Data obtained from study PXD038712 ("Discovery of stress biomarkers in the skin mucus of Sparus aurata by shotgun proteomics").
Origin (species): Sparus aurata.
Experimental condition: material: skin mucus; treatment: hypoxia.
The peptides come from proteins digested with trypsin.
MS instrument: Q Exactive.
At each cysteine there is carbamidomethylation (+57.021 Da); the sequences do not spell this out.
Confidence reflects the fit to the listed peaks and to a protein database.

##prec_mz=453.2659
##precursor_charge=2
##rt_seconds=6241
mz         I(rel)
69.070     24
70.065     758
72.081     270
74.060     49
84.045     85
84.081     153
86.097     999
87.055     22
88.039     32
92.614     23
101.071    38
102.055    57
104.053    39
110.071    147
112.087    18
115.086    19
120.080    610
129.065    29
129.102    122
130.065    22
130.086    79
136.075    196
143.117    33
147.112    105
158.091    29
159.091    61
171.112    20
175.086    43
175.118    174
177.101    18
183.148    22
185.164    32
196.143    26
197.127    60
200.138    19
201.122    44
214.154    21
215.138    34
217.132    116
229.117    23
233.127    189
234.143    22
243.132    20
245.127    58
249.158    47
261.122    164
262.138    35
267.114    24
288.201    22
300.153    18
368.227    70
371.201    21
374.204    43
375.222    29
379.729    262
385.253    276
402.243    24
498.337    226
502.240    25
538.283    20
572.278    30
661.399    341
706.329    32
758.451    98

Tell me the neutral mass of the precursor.
904.517 Da, which is the difference m/z − 1.00728 multiplied by 2.

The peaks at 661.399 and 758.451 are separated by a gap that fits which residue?
Observed 97.052, residue mass 97.053, matched to proline (P).

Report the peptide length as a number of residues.
7 residues in total.

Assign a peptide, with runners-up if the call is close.
FPYLPLR [0.99]

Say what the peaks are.
70.065 → imm P
86.097 → imm L/I
112.087 → imm R-NH3
120.080 → imm F
136.075 → imm Y
158.091 → y1-NH3
175.118 → y1
217.132 → a2
233.127 → int PY-CO
245.127 → b2
261.122 → int PY
288.201 → y2
368.227 → y3-NH3
374.204 → int PYL
379.729 → y6²⁺
385.253 → y3
498.337 → y4
661.399 → y5
758.451 → y6